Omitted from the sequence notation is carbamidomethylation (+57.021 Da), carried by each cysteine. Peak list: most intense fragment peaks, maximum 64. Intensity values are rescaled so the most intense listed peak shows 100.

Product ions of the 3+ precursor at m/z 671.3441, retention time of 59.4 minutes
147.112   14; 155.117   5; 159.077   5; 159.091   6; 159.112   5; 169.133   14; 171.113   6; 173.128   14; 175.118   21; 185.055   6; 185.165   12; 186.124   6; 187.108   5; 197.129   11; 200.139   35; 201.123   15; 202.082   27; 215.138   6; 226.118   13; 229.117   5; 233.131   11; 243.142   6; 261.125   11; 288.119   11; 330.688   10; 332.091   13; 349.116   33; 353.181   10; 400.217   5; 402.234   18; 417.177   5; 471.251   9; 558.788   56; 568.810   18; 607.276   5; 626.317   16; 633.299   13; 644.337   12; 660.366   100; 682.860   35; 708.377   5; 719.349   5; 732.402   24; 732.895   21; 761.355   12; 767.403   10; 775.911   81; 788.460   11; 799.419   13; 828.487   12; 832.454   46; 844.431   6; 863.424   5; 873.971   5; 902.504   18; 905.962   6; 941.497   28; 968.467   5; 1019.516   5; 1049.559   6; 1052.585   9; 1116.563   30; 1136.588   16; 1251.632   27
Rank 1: SNM[Oxidation]LSVIDSFNKPSTSLR
P(correct): 99%
Error: +3.0 ppm
Cleavages seen: 12 of 17
Taxon: Nasonia vitripennis
Marked peaks:
mz,ion
175.118,y1
660.366,y6
330.688,y6²⁺
788.460,y7
902.504,y8
1049.559,y9
568.810,y10²⁺
1251.632,y11
626.317,y11²⁺
682.860,y12²⁺
732.402,y13²⁺
775.911,y14²⁺
832.454,y15²⁺
905.962,y16²⁺
202.082,b2
349.116,b3
767.403,y14-NH3²⁺
873.971,y16-CH4SO²⁺
185.055,b2-NH3
332.091,b3-NH3
159.112,internal SV-CO
173.128,internal LS-CO
187.108,internal SV
201.123,internal LS
229.117,internal ID
233.131,internal M[Oxidation]L-CO
261.125,internal M[Oxidation]L

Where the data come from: The sample analysed here came from Nasonia vitripennis. The peptides result from digestion with trypsin. Spectrometer: Q Exactive HF.